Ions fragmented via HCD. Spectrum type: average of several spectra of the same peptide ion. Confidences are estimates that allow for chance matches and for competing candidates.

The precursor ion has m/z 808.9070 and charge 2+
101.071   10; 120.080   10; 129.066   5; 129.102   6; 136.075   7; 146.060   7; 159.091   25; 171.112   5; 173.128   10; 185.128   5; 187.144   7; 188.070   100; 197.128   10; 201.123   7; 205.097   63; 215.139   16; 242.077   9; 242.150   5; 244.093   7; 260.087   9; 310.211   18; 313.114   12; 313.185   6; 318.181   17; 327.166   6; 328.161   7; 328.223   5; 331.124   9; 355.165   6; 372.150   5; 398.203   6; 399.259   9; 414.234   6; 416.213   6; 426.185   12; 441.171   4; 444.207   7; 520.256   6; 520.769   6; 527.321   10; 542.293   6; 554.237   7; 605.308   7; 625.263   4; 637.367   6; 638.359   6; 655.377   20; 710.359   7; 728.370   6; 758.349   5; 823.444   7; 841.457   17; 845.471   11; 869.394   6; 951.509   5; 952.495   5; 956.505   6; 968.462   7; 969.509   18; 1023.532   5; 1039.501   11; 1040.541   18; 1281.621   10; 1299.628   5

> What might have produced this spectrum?
ITLAQQWQAGDSIW
Confidence in the match: confident

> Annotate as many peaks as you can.
205.10: y1; 159.09: immonium W; 655.38: b6; 1040.54: b9; 310.21: b3-H2O; 969.51: b8; 841.46: b7; 318.18: y2; 215.14: b2; 173.13: internal-SI-CO; 527.32: b5; 101.07: immonium Q; 197.13: b2-H2O; 1281.62: b12-H2O; 260.09: internal-GDS; 399.26: b4; 242.08: internal-GDS-H2O; 331.12: internal-AGDS; 201.12: internal-SI; 187.14: a2; 328.16: internal-AQQ; 823.44: b7-H2O; 244.09: internal-AGD; 414.23: internal-TLAQ; 637.37: b6-H2O; 313.19: internal-LAQ; 952.50: b8-NH3; 185.13: internal-LA; 328.22: b3; 129.07: internal-AG; 1023.53: b9-NH3; 1299.63: b12; 372.15: internal-QAGD; 951.51: b8-H2O; 758.35: y7-H2O